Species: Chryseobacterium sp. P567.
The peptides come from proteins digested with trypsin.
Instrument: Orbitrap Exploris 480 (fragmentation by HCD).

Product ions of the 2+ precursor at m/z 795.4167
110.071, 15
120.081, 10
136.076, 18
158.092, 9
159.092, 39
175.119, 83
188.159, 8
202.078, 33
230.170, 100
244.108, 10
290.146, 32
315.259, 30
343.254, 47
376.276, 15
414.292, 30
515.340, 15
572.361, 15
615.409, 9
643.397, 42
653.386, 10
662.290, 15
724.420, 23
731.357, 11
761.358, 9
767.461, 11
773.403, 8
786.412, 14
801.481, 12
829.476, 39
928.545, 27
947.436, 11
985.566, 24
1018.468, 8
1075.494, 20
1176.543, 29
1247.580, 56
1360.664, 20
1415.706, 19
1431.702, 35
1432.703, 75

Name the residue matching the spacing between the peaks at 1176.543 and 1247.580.
The step is 71.037; alanine (A) has residue mass 71.037 and matches it.

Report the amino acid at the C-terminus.
Arginine, symbol R.

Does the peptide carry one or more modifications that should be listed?
Yes, it bears a TMT 6/10/11-plex tag on the N-terminus.

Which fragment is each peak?
158.09 = y1-NH3; 159.09 = immonium W; 175.12 = y1; 230.17 = tag ion; 244.11 = internal GW; 290.15 = y2; 315.26 = a1; 343.25 = b1; 414.29 = b2; 515.34 = b3; 572.36 = b4; 643.40 = b5; 662.29 = y5; 761.36 = y6; 786.41 = precursor-H2O++; 801.48 = a6; 829.48 = b6; 928.55 = b7; 947.44 = y7; 985.57 = b8; 1018.47 = y8; 1075.49 = y9; 1176.54 = y10; 1247.58 = y11; 1415.71 = b11

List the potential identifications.
[TMT6plex]-LATGAWVGWEDR
Reliability: 99%
Not ruled out: none

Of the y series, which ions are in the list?
y1, y2, y5, y6, y7, y8, y9, y10 and y11.